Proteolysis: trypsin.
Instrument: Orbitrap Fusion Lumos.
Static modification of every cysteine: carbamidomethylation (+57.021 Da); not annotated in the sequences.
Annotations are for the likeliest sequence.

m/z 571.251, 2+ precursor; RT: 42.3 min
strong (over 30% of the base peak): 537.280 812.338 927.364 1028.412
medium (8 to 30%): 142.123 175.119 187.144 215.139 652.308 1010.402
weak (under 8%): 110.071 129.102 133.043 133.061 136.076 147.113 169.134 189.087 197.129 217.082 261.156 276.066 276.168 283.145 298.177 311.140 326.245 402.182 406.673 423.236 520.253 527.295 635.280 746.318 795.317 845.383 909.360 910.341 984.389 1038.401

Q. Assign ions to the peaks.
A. 133.043 is Imm-C(cam); 175.119 is y1; 187.144 is a2; 189.087 is TD-CO internal; 197.129 is b2-H2O; 215.139 is b2; 217.082 is TD internal; 276.066 is DC internal; 276.168 is y2; 406.673 is y6++; 423.236 is y3; 520.253 is y4-NH3; 537.280 is y4; 635.280 is y5-NH3; 652.308 is y5; 795.317 is y6-NH3; 812.338 is y6; 909.360 is y7-H2O; 910.341 is y7-NH3; 927.364 is y7; 1010.402 is y8-H2O; 1028.412 is y8

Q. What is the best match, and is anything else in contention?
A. ITDCDNFTR (almost certain)

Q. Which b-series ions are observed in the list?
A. b2.

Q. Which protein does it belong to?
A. DM10 domain-containing protein (g.39569, A0A1B6EXX9, Cuerna arida), residues 171 to 179 (shared; other genes: 2).

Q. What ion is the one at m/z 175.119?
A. The peak at m/z 175.119 belongs to y1, i.e. the last residue (R), charge 1+.

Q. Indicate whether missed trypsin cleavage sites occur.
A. None.